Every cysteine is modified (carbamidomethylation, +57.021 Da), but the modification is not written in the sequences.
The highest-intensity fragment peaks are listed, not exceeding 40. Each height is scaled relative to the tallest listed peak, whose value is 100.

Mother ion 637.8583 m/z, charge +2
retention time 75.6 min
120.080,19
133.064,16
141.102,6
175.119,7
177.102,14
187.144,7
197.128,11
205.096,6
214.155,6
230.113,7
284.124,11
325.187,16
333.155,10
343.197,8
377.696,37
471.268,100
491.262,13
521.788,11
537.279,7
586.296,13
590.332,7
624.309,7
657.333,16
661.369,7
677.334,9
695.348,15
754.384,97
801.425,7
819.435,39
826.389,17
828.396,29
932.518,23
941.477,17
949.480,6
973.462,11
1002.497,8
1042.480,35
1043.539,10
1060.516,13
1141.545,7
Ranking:
1) LTQLGTAVGTWK 0.90
Elemental formula: C58H95N15O17 | Calculated mass: 1273.7030 Da | Precursor mass error: -0.8 ppm | Intensity explained: 22% | Bonds covered: 5 of 11 | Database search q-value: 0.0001 | Source protein: Serine/threonine-protein kinase PknH (pknH, P9WI71) | Organism: Mycobacterium tuberculosis | Order not fixed by the main ion series: L1-Q3, G5-T6, G9-K12
Identified fragments:
| m/z | ion |
|---|---|
| 187.144 | a2 |
| 197.128 | b2-H2O |
| 230.113 | GTA internal |
| 325.187 | b3-H2O |
| 343.197 | b3 |
| 491.262 | y4 |
| 521.788 | y10-H2O++ |
| 590.332 | y5 |
| 661.369 | y6 |
| 801.425 | y8-H2O |
| 819.435 | y8 |
| 932.518 | y9 |
Probable second peptide in the scan: TANLHSAMFSVPADPAQR (3+, m/z 638.32): y1 175.119, y4 471.268, b5 537.279, y5 586.296, b6 624.309, y6 657.333, b7 695.348, y7 754.384, b8 826.389, b9 973.462

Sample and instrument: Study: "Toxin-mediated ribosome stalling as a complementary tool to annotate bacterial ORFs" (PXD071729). Organism of origin: Mycobacterium tuberculosis H37Rv. Protein digestion was performed with trypsin. Data acquired on Orbitrap Eclipse.